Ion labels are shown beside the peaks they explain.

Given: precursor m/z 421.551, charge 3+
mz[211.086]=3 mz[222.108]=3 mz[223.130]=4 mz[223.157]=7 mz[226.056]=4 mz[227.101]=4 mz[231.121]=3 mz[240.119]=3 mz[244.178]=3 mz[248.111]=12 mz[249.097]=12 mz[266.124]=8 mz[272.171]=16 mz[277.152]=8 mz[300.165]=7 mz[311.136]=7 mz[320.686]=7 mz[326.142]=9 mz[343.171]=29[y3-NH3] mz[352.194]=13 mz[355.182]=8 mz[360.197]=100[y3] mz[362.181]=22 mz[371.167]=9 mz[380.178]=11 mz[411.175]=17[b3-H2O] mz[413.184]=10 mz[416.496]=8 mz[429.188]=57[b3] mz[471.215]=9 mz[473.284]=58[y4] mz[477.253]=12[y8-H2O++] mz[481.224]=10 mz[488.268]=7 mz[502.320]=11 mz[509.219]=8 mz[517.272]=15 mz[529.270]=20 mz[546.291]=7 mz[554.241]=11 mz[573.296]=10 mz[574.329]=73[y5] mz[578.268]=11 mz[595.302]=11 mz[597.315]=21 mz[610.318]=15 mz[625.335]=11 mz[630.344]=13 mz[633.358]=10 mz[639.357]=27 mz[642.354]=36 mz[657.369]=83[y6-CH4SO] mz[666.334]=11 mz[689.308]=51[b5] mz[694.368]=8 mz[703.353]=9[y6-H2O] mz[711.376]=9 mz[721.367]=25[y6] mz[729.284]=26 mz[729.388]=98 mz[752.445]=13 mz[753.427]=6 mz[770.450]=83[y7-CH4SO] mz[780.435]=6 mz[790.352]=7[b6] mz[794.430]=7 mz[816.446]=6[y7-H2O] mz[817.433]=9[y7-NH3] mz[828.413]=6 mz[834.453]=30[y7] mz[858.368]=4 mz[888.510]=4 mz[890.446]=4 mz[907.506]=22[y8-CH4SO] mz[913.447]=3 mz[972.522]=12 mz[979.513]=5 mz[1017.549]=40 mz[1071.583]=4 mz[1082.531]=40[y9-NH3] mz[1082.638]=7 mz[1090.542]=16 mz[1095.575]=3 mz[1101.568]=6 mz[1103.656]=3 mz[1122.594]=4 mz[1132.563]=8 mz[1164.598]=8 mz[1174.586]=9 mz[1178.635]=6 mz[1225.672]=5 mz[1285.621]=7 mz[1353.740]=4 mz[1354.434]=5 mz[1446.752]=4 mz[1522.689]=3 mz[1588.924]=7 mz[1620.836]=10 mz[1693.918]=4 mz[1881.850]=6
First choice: YQHLM[Oxidation]TINAR
Estimated probability: 99%
Chemical formula: C54H87N17O16S; Monoisotopic mass: 1261.6237 Da; Matched intensity: 45%; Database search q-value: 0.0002; Residues whose order the peaks leave open: Y1-H3, N8-R10

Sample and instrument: Sample origin: Mus musculus. Sample details: treatment: proximity-dependent biotinylation of Lima1 interactors; extract: anti-biotin antibody enrichment of biotinylated peptides. The protease used was trypsin. The mass spectrometer used for acquisition was timsTOF Pro. Charge deconvolution was applied to those fragments whose charge was readable.